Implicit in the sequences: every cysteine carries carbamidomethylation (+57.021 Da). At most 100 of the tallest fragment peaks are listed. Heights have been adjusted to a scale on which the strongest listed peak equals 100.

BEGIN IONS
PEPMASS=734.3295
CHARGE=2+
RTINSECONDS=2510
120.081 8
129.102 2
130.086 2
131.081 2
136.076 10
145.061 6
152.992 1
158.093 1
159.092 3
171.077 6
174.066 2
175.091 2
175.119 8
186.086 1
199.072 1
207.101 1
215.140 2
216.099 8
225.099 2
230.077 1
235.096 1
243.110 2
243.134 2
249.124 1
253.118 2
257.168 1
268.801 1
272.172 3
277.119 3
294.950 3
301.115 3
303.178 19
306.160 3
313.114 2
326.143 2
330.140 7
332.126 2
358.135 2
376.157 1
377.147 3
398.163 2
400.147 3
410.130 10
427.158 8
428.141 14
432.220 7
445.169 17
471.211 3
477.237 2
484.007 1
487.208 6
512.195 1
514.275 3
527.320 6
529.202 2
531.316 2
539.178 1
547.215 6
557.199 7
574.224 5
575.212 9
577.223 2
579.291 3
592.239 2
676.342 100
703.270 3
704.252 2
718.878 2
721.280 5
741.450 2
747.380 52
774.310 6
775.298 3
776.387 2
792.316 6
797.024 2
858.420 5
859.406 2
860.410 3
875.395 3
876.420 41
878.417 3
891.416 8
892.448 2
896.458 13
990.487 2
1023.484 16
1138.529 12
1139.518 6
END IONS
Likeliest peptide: SGANDFEAPFEQR, 99%
Mods: none
Formula: C63H90N18O23
Monoisotopic mass: 1466.6426 Da
Mass error: +1.2 ppm
Cleavages seen: 11 of 12
Protein's organism: Homo sapiens
Stretches of unproven order: S1-G2
Assignments:
- 120.081: immonium F
- 145.061: b2
- 158.093: y1-NH3
- 175.119: y1
- 186.086: internal AN
- 216.099: b3
- 230.077: internal ND
- 243.110: internal GAN
- 249.124: internal FE-CO
- 277.119: internal FE
- 301.115: internal AND
- 303.178: y2
- 313.114: b4-NH3
- 330.140: b4
- 358.135: internal GAND
- 377.147: internal NDF
- 427.158: b5-H2O
- 428.141: b5-NH3
- 432.220: y3
- 445.169: b5
- 574.224: b6-H2O
- 575.212: b6-NH3
- 579.291: y4
- 592.239: b6
- 676.342: y5
- 703.270: b7-H2O
- 704.252: b7-NH3
- 721.280: b7
- 747.380: y6
- 774.310: b8-H2O
- 775.298: b8-NH3
- 792.316: b8
- 858.420: y7-H2O
- 876.420: y7
- 1023.484: y8
- 1138.529: y9

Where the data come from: Species sampled: Homo sapiens. Fragment ions were generated by HCD.